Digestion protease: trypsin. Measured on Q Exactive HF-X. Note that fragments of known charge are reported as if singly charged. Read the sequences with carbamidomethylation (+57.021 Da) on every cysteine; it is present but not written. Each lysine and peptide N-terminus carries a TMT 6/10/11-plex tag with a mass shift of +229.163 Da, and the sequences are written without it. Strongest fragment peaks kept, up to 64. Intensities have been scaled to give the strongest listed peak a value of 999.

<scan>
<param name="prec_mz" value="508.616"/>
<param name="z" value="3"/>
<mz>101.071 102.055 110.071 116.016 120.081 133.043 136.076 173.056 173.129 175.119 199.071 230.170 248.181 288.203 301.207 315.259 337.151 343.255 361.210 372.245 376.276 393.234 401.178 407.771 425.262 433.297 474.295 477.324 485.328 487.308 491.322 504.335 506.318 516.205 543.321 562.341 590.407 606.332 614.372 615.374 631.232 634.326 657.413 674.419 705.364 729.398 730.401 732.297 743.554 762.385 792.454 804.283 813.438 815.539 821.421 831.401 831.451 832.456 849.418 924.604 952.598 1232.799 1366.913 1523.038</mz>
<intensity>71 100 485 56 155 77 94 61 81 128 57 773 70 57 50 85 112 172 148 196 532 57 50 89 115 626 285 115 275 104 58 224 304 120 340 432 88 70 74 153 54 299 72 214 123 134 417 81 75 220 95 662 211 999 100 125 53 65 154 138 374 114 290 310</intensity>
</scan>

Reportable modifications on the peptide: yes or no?
Modifications to report: none.

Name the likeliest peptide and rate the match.
MLCAGSLEGK
Reliability: firm, 99%
Runners-up: -

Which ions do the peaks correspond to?
230.170	cleaved tag
433.297	y2
376.276	y1
562.341	y3
634.326	b3
474.295	b2
762.385	b5
849.418	b6
361.210	b1
831.401	b6-H2O
705.364	b4
102.055	immonium E
821.421	a6
133.043	immonium C(cam)
657.413	y4-H2O
606.332	a3

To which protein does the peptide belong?
Transmembrane protease serine 11E (TMPRSS11E, Q9UL52), residues 356 to 365.

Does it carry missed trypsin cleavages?
It has none.

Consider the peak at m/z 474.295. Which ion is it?
Identity of m/z 474.295: b2 - the first 2 residues (ML), charge 1+.